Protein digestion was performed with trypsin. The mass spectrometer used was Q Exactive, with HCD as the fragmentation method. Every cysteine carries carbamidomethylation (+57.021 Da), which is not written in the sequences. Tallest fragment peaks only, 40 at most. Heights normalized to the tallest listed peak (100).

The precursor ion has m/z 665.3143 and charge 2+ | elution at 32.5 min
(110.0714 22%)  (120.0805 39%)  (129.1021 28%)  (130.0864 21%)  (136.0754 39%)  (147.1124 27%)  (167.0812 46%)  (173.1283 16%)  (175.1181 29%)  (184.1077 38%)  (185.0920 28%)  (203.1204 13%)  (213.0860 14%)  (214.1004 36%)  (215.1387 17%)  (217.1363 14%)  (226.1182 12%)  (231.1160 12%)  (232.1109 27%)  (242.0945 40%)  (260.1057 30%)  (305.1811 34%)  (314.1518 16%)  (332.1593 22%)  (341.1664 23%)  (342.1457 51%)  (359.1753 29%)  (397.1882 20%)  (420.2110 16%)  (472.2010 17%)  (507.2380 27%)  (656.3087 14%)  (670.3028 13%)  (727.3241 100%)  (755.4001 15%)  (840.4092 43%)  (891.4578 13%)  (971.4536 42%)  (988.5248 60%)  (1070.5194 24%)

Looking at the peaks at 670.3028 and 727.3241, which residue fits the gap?
Observed difference: 57.0213. Matching residue: glycine (G). Residue mass: 57.0215.

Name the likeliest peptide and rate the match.
QMVMIGYSDSAK (99%)

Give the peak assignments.
147.1124 → y1 +K
305.1811 → y3 +SA
420.2110 → y4 +D
507.2380 → y5 +S
670.3028 → y6 +Y
727.3241 → y7 +G
840.4092 → y8 +I
971.4536 → y9 +M
1070.5194 → y10 +V
260.1057 → b2 +QM
359.1753 → b3 +V
129.1021 → y1-H2O
130.0864 → y1-NH3
242.0945 → b2-H2O
341.1664 → b3-H2O
342.1457 → b3-NH3
472.2010 → b4-H2O
232.1109 → a2
656.3087 → parent-H2O 2+
203.1204 → int. MV-CO
231.1160 → int. MV
136.0754 → Imm-Y

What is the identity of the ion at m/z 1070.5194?
The peak at m/z 1070.5194 is assigned to y10, which represents the last 10 residues (VMIGYSDSAK), charge 1+.

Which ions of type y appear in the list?
y1, y3, y4, y5, y6, y7, y8, y9 and y10.

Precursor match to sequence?
Error +2.7 ppm vs. calculated m/z 665.3125.

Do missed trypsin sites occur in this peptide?
None were missed.